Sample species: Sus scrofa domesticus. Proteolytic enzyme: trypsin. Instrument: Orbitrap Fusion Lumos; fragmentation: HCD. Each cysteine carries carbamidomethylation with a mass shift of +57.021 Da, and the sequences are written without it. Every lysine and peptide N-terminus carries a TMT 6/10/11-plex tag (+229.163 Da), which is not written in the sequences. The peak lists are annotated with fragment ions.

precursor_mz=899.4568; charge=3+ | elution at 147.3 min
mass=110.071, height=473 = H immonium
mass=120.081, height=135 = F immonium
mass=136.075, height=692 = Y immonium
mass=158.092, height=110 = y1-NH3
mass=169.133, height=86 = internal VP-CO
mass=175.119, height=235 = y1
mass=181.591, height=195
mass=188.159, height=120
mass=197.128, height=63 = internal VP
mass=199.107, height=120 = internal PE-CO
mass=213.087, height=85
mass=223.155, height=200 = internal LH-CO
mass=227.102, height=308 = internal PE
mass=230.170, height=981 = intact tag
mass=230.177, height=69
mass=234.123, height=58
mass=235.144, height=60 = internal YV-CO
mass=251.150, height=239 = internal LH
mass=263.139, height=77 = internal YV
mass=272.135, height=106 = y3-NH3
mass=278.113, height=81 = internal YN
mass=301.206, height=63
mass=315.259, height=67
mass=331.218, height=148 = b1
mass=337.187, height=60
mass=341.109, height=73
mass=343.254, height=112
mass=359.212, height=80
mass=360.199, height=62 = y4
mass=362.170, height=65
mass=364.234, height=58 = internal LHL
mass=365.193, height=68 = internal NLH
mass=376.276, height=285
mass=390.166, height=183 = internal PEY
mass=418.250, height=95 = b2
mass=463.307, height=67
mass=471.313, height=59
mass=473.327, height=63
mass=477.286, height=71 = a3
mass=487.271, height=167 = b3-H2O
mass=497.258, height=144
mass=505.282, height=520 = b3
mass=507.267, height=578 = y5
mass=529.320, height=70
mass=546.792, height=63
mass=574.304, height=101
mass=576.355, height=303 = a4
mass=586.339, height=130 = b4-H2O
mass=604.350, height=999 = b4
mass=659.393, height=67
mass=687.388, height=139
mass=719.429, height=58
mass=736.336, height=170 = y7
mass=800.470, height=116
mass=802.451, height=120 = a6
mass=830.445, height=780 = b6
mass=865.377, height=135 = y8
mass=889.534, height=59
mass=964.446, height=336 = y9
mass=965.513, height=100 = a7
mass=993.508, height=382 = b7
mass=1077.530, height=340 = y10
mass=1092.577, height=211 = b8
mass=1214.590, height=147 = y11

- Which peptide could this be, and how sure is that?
  1. TSSVPEYVYNLHLVENDFAGGR - firm, 99%

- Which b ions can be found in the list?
  b1, b2, b3, b4, b6, b7 and b8.

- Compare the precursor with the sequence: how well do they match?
  The error is +1.5 ppm, given a calculated m/z of 899.4554.

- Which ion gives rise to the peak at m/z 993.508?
  You are looking at b7 at m/z 993.508, which corresponds to the first 7 residues (TSSVPEY), charge 1+.